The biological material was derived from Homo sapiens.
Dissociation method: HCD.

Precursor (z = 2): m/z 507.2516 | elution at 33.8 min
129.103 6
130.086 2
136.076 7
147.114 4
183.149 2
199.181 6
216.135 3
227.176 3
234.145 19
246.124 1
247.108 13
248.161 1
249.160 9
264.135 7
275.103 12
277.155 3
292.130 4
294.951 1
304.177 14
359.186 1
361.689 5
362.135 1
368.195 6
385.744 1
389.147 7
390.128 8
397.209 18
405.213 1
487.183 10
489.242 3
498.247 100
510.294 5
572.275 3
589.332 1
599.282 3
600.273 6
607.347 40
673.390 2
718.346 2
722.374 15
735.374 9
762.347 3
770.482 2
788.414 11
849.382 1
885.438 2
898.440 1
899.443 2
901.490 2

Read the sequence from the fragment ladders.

The precursor sits at m/z 507.2516 with charge 2+, so the neutral mass is 1012.489 Da.

y ions in order from the C-terminus, measured from water plus a proton (19.018):
y1 147.114: +128.096 = K
y2 234.145: +87.031 = S
y3 397.209: +163.064 = Y
y4 510.294: +113.085 = L/I
y5 607.347: +97.053 = P
y6 722.374: +115.027 = D
y7 885.438: +163.064 = Y
MH+ - last y ion: 128.06 = Q

For the matched peptide, QYDPLYSK, the calculated mass is 1012.487 Da. The mass differences alone cannot distinguish L from I.

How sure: 0.99
Assignments:
| m/z | ion |
|---|---|
| 129.103 | y1-H2O+ |
| 130.086 | y1-NH3+ |
| 136.076 | Imm-Y |
| 147.114 | y1+ |
| 216.135 | y2-H2O+ |
| 234.145 | y2+ |
| 249.160 | int LY-CO |
| 264.135 | a2+ |
| 275.103 | b2-NH3+ |
| 277.155 | int LY |
| 292.130 | b2+ |
| 304.177 | y5++ |
| 361.689 | y6++ |
| 389.147 | b3-H2O+ |
| 390.128 | b3-NH3+ |
| 397.209 | y3+ |
| 487.183 | b4-NH3+ |
| 498.247 | precursor-H2O++ |
| 510.294 | y4+ |
| 589.332 | y5-H2O+ |
| 599.282 | b5-H2O+ |
| 600.273 | b5-NH3+ |
| 607.347 | y5+ |
| 722.374 | y6+ |
| 762.347 | b6-H2O+ |
| 849.382 | b7-H2O+ |
| 885.438 | y7+ |